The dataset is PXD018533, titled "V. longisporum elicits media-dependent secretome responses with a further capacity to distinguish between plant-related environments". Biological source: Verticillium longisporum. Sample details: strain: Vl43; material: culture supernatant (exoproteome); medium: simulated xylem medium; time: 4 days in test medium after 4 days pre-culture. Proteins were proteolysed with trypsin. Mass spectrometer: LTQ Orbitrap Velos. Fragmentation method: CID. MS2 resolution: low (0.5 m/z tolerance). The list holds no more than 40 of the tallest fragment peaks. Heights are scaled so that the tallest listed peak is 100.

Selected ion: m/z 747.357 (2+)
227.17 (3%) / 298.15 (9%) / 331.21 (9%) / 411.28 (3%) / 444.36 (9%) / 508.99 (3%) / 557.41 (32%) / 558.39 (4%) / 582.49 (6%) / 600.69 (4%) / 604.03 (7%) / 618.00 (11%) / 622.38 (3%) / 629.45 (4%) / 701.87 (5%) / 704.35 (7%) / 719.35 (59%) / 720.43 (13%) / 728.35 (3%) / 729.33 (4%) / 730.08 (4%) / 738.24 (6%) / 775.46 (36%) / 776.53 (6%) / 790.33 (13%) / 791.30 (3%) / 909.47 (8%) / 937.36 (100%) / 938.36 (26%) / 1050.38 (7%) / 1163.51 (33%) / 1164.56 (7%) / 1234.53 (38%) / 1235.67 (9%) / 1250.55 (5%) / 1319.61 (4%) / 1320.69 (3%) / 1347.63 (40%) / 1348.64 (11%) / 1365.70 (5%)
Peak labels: 331.21 = y(3), 557.41 = y(5), 775.46 = y(7), 1050.38 = y(9), 1250.55 = y(11), 444.36 = b(4), 719.35 = b(6), 790.33 = b(7), 937.36 = b(8), 1163.51 = b(10), 1234.53 = b(11), 618.00 = b(11)^2, 1347.63 = b(12), 227.17 = b(2)-NH3, 298.15 = b(3)-NH3, 909.47 = a(8), 1319.61 = a(12), 558.39 = y(5) iso1, 720.43 = b(6) iso1, 776.53 = y(7) iso1, 791.30 = b(7) iso1, 938.36 = b(8) iso1, 1164.56 = b(10) iso1, 1235.67 = b(11) iso1, 1348.64 = b(12) iso1
Match: SRAEC[Carbamidomethyl]DAFPEALK [almost certain]
Calculated mass: 1492.6980 Da
Intensity explained: 88%
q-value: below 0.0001
Order taken from the database: S1-R2, A3-E4, C5-D6, P9-E10